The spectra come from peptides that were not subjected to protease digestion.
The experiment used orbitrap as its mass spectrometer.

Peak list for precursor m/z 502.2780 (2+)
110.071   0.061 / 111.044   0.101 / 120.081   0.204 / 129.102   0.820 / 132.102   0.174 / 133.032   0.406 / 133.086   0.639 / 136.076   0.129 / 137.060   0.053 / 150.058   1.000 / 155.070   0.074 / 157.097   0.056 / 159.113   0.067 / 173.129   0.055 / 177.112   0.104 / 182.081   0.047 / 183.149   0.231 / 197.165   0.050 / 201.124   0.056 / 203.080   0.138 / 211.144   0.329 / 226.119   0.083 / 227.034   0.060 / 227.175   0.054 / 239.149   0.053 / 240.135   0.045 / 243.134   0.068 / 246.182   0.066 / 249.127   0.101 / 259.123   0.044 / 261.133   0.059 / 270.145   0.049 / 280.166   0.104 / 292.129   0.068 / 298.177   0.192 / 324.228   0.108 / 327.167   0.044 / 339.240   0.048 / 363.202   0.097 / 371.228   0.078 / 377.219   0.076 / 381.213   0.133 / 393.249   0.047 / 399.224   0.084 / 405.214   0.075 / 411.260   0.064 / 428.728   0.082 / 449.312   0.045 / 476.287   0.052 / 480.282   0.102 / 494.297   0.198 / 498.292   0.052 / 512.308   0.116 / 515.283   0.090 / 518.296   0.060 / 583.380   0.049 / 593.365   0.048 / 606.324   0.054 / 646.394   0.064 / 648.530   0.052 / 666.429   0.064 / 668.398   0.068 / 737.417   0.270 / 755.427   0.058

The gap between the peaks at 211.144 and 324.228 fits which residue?
The spacing of 113.084 matches leucine or isoleucine (L/I), whose residue mass is 113.084.

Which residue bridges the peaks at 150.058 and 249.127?
It works out to 99.069, which fits valine (V) (residue mass 99.068).

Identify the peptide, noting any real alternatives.
1) LPLSTVGSVM: 98%

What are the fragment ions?
y1 = 150.058, b2 = 211.144, b8-H2O = 737.417, a2 = 183.149, b5-H2O = 494.297, internal PLS = 298.177, b5 = 512.308, b3 = 324.228, internal PLS-H2O = 280.166, y2 = 249.127, internal PLST = 399.224, b7 = 668.398, b4 = 411.260, b8 = 755.427, internal PLSTV = 498.292, b6-H2O = 593.365, b4-H2O = 393.249

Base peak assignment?
m/z 150.058 is y1: the last residue (M), charge 1+.

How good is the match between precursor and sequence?
Expected m/z 502.2783; deviation -0.5 ppm.